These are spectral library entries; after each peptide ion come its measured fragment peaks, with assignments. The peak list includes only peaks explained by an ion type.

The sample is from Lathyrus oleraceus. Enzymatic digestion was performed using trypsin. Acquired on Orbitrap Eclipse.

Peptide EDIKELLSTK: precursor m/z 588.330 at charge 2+
{84.044, 46%} [E-18 immonium]; {86.096, 11%} [L/I immonium]; {129.102, 43%} [y1-18];
{147.113, 16%} [y1]; {245.077, 25%} [b2]; {248.160, 17%} [y2];
{335.193, 21%} [y3]; {409.753, 16%} [y7(2+)]; {448.276, 13%} [y4];
{466.296, 43%} [y8(2+)]; {523.809, 13%} [y9(2+)]; {561.360, 17%} [y5];
{579.324, 100%} [prec-18(2+)]; {690.403, 49%} [y6]; {818.498, 43%} [y7]
Conf.: firm, 99%

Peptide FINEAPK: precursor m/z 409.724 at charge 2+
{84.081, 8%} [K-17 immonium]; {86.096, 36%} [L/I immonium]; {120.081, 100%} [F immonium];
{129.102, 10%} [y1-18]; {130.086, 4%} [y1-17]; {147.113, 9%} [y1];
{216.098, 2%} [int(NE-28)]; {226.082, 3%} [int(NE-18)]; {226.155, 11%} [y2-18];
{228.135, 2%} [int(IN)]; {233.165, 49%} [a2]; {244.093, 14%} [int(NE)];
{244.166, 64%} [y2]; {261.158, 5%} [b2]; {297.120, 2%} [int(NEA-18)];
{315.130, 10%} [int(NEA)]; {315.203, 15%} [y3]; {357.178, 4%} [int(INE)];
{375.203, 1%} [b3]; {426.235, 3%} [y4-18]; {428.215, 1%} [int(INEA)];
{444.246, 4%} [y4]; {541.262, 7%} [y5-17]; {558.288, 35%} [y5];
{671.372, 12%} [y6]
Conf.: firm, 99%

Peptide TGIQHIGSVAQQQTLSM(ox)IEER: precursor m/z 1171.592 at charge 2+
{110.071, 8%} [H immonium]; {175.119, 12%} [y1]; {223.156, 3%} [int(HI-28)];
{251.150, 10%} [int(HI)]; {266.124, 4%} [int(QH)]; {272.161, 3%} [b3];
{304.162, 11%} [y2]; {379.208, 5%} [int(IQH)]; {400.220, 8%} [b4];
{433.205, 7%} [y3]; {509.284, 25%} [a5]; {519.266, 9%} [b5-18];
{520.253, 4%} [b5-17]; {537.278, 63%} [b5]; {546.290, 6%} [y4];
{622.367, 22%} [a6]; {629.322, 5%} [y5-64]; {650.362, 56%} [b6];
{707.383, 9%} [b7]; {716.357, 11%} [y6-64]; {776.401, 6%} [b8-18];
{780.361, 9%} [y6]; {794.417, 13%} [b8]; {875.473, 15%} [b9-18];
{930.487, 8%} [y8-64]; {939.986, 18%} [y17-64(2+)]; {964.528, 14%} [b10];
{971.985, 23%} [y17(2+)]; {994.490, 6%} [y8]; {1027.010, 8%} [y18-18(2+)];
{1036.017, 5%} [y18(2+)]; {1058.550, 9%} [y9-64]; {1092.574, 13%} [b11];
{1139.593, 100%} [prec-64(2+)]; {1162.583, 9%} [prec-18(2+)]; {1163.076, 16%} [prec-17(2+)];
{1186.604, 13%} [y10-64]; {1220.644, 7%} [b12]; {1250.610, 8%} [y10];
{1348.689, 5%} [b13]; {1378.670, 11%} [y11]; {1385.700, 29%} [y12-64];
{1449.706, 25%} [y12]; {1484.775, 7%} [y13-64]; {1548.770, 9%} [y13];
{1562.845, 5%} [b15]; {1571.804, 10%} [y14-64]; {1628.821, 70%} [y15-64];
{1635.825, 5%} [y14]; {1692.821, 29%} [y15]; {1741.915, 19%} [y16-64];
{1805.908, 6%} [y16]
Conf.: firm, 99%

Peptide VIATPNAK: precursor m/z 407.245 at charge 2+
{72.081, 35%} [V immonium]; {74.060, 2%} [T immonium]; {84.081, 14%} [K-17 immonium];
{86.096, 87%} [L/I immonium]; {129.102, 12%} [y1-18]; {130.086, 4%} [y1-17];
{145.097, 2%} [int(AT-28)]; {147.113, 8%} [y1]; {171.113, 2%} [int(TP-28)];
{173.093, 2%} [int(AT)]; {181.098, 2%} [int(TP-18)]; {184.108, 3%} [int(PN-28)];
{185.165, 92%} [a2]; {199.108, 2%} [int(TP)]; {200.140, 2%} [y2-18];
{201.123, 1%} [y2-17]; {212.103, 19%} [int(PN)]; {213.160, 13%} [b2];
{218.150, 12%} [y2]; {283.140, 21%} [int(PNA)]; {284.196, 1%} [b3];
{314.183, 2%} [y3-18]; {315.168, 6%} [y3-17]; {332.193, 8%} [y3];
{384.188, 5%} [int(ATPN)]; {411.236, 3%} [y4-18]; {412.220, 12%} [y4-17];
{429.246, 100%} [y4]; {512.282, 4%} [y5-18]; {530.294, 17%} [y5];
{583.320, 21%} [y6-18]; {601.330, 50%} [y6]; {696.401, 3%} [y7-18];
{714.412, 9%} [y7]
Conf.: firm, 99%